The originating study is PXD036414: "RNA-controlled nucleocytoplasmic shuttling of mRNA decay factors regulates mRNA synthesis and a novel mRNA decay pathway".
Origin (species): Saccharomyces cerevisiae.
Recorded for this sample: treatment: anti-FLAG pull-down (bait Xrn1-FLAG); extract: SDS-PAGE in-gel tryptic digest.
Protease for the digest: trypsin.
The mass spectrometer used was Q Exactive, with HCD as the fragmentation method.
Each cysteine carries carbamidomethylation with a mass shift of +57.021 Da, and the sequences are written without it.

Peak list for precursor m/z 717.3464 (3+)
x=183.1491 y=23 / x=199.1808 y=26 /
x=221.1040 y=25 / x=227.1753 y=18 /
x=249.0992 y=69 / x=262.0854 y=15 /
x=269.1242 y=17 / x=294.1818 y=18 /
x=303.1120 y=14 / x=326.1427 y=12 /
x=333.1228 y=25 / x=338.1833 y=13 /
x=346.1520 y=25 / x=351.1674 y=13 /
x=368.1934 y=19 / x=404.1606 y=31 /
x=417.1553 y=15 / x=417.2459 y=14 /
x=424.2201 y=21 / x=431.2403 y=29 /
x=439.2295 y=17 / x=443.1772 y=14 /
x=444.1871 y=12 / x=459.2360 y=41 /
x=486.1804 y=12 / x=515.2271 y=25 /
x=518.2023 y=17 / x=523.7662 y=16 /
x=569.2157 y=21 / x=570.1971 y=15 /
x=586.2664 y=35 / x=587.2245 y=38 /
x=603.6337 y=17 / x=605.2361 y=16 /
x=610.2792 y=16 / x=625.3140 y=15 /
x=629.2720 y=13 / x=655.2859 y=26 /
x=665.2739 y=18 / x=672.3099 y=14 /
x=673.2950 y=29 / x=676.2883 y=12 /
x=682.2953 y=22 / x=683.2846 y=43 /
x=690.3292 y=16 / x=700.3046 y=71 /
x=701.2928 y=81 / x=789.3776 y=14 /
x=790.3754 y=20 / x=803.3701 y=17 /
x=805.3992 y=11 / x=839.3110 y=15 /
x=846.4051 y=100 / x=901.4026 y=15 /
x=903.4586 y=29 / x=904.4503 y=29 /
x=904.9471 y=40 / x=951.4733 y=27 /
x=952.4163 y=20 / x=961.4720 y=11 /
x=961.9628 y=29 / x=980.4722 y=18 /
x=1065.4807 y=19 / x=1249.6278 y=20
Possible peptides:
1) (pyro)-QHPLPSEEPLVHHDAGEFK, 90%
Mods: cyclisation to pyroglutamate on the N-terminus; Chemical formula: C97H140N26O30; Precursor error: -2.6 ppm; Cleavages seen: 6 of 18; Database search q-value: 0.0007; Organism: Saccharomyces cerevisiae; Observed mass: 2149.017 Da; Stretches of unproven order: Q1-H2, P5-E8, P9-H12, H13-E17, F18-K19
Matched peaks:
x=183.1491 y=23 "?" / x=199.1808 y=26 "?" /
x=221.1040 y=25 "a2" / x=227.1753 y=18 "?" /
x=249.0992 y=69 "b2" / x=262.0854 y=15 "?" /
x=269.1242 y=17 "?" / x=294.1818 y=18 "y2" /
x=303.1120 y=14 "?" / x=326.1427 y=12 "?" /
x=333.1228 y=25 "?" / x=338.1833 y=13 "?" /
x=346.1520 y=25 "b3" / x=351.1674 y=13 "?" /
x=368.1934 y=19 "?" / x=404.1606 y=31 "?" /
x=417.1553 y=15 "?" / x=417.2459 y=14 "?" /
x=424.2201 y=21 "?" / x=431.2403 y=29 "a4" /
x=439.2295 y=17 "?" / x=443.1772 y=14 "PSEE internal" /
x=444.1871 y=12 "?" / x=459.2360 y=41 "b4" /
x=486.1804 y=12 "?" / x=515.2271 y=25 "?" /
x=518.2023 y=17 "?" / x=523.7662 y=16 "?" /
x=569.2157 y=21 "?" / x=570.1971 y=15 "?" /
x=586.2664 y=35 "?" / x=587.2245 y=38 "?" /
x=603.6337 y=17 "?" / x=605.2361 y=16 "?" /
x=610.2792 y=16 "?" / x=625.3140 y=15 "y11²⁺" /
x=629.2720 y=13 "?" / x=655.2859 y=26 "?" /
x=665.2739 y=18 "?" / x=672.3099 y=14 "?" /
x=673.2950 y=29 "?" / x=676.2883 y=12 "?" /
x=682.2953 y=22 "?" / x=683.2846 y=43 "?" /
x=690.3292 y=16 "?" / x=700.3046 y=71 "?" /
x=701.2928 y=81 "?" / x=789.3776 y=14 "?" /
x=790.3754 y=20 "?" / x=803.3701 y=17 "y7" /
x=805.3992 y=11 "?" / x=839.3110 y=15 "?" /
x=846.4051 y=100 "y15²⁺" / x=901.4026 y=15 "b8" /
x=903.4586 y=29 "?" / x=904.4503 y=29 "?" /
x=904.9471 y=40 "?" / x=951.4733 y=27 "y17²⁺" /
x=952.4163 y=20 "?" / x=961.4720 y=11 "?" /
x=961.9628 y=29 "?" / x=980.4722 y=18 "?" /
x=1065.4807 y=19 "?" / x=1249.6278 y=20 "y11"